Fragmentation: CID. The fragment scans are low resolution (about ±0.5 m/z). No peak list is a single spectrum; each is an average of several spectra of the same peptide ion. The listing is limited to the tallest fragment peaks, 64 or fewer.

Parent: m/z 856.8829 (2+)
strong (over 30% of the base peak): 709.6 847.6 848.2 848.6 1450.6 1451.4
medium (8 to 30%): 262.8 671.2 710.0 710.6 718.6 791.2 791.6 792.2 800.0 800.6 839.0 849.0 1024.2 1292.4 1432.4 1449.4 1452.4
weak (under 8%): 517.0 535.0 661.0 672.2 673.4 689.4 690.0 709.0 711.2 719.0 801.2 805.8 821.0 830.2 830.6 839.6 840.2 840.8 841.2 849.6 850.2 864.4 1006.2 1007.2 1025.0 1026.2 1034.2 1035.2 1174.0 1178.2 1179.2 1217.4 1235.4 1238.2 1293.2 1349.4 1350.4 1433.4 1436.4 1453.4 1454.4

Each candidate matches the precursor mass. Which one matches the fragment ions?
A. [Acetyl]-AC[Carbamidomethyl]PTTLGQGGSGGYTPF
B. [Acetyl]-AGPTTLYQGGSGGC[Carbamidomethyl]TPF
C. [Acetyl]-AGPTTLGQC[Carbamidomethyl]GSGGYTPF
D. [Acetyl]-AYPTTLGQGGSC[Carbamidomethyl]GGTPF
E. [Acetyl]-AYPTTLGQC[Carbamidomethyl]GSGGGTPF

The answer is E, [Acetyl]-AYPTTLGQC[Carbamidomethyl]GSGGGTPF. Matched b and y ions: 3 for A, 4 for B, 3 for C, 10 for D and 13 for E.

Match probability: 99%
Ions assigned:
262.8,y2
517.0,y6-H2O
535.0,y6
671.2,b6-H2O
821.0,y9-H2O
839.0,y9
847.6,precursor-H2O++
1024.2,y11
1025.0,y11 13C
1034.2,b9
1035.2,b9 13C
1178.2,b11
1179.2,b11 13C
1217.4,b12-H2O
1235.4,b12
1292.4,b13
1349.4,b14
1432.4,b15-H2O
1436.4,y15
1450.6,b15
1451.4,b15 13C